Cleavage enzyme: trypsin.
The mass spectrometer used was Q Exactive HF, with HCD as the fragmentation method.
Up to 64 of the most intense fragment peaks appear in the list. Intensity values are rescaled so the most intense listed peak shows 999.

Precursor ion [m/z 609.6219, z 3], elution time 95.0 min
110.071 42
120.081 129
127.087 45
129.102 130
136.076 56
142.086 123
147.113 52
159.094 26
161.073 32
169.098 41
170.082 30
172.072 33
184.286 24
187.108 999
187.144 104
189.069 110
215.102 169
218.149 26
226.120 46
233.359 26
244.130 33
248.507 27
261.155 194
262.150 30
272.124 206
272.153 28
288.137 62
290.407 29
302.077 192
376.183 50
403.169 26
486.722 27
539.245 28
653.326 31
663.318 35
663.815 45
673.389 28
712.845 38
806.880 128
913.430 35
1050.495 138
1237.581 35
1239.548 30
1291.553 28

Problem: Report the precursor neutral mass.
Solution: Neutral mass: 1825.844 Da; formula: (m/z − 1.00728) × 3.

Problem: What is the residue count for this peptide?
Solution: A total of 15 residues.

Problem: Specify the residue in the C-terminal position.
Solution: Lysine (K)

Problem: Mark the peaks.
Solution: 110.071 = imm. H | 120.081 = imm. F | 129.102 = y1-H2O | 136.076 = imm. Y | 147.113 = y1 | 161.073 = int. GM-CO | 187.108 = a2 | 189.069 = int. GM | 215.102 = b2 | 244.130 = a3 | 261.155 = y2 | 272.124 = b3 | 288.137 = int. VGM | 376.183 = y3 | 403.169 = b4 | 539.245 = y4 | 663.318 = y10++ | 663.815 = y10++ isotope | 712.845 = y11++ | 806.880 = y13++ | 913.430 = y7 | 1050.495 = y8

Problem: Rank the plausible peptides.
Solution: DVGMVFQHFNLYDNK (prob. 0.99)

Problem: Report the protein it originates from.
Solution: Amino acid ABC transporter ATP-binding protein (BSQ49_01035, A0A3S6QLX0, Liquorilactobacillus hordei), residues 80 to 94.

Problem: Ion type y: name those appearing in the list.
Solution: y1, y2, y3, y4, y7, y8, y10, y11 and y13.